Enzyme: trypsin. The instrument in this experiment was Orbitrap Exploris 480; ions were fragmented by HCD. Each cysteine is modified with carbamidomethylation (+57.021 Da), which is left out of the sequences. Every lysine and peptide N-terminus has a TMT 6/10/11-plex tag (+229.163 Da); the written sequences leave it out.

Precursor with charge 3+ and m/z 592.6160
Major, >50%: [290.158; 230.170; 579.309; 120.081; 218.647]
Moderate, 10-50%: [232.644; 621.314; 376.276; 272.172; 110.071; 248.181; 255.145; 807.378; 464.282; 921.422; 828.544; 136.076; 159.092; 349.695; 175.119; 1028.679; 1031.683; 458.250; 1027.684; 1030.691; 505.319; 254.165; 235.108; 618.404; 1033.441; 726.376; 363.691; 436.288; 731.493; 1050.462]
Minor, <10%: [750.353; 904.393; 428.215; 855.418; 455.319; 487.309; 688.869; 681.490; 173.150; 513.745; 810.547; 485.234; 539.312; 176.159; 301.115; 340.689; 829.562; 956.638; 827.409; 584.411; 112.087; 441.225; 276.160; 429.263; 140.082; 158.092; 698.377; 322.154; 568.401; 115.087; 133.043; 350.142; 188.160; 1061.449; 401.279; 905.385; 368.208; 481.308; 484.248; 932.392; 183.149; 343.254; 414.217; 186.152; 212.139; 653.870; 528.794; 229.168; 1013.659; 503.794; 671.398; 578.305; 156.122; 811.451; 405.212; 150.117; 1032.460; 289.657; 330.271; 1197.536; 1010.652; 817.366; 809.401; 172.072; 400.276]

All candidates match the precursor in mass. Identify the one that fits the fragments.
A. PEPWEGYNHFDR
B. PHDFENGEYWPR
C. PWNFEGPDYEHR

Option B.

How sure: 0.99
Explained peaks: 110.071 (Imm-H), 112.087 (Imm-R-NH3), 120.081 (Imm-F), 136.076 (Imm-Y), 158.092 (y1-NH3), 159.092 (Imm-W), 172.072 (internal-NG), 175.119 (y1), 230.170 (whole tag), 232.644 (b2^2+), 255.145 (y2-NH3), 272.172 (y2), 290.158 (b3^2+), 301.115 (internal-ENG), 363.691 (b4^2+), 428.215 (b5^2+), 436.288 (a2), 441.225 (y3-NH3), 458.250 (y3), 464.282 (b2), 485.234 (b6^2+), 513.745 (b7^2+), 579.309 (b3), 621.314 (y4), 698.377 (a4), 726.376 (b4), 750.353 (y5), 807.378 (y6), 855.418 (b5), 904.393 (y7-NH3), 921.422 (y7), 1032.460 (y8-H2O), 1033.441 (y8-NH3), 1050.462 (y8), 1197.536 (y9)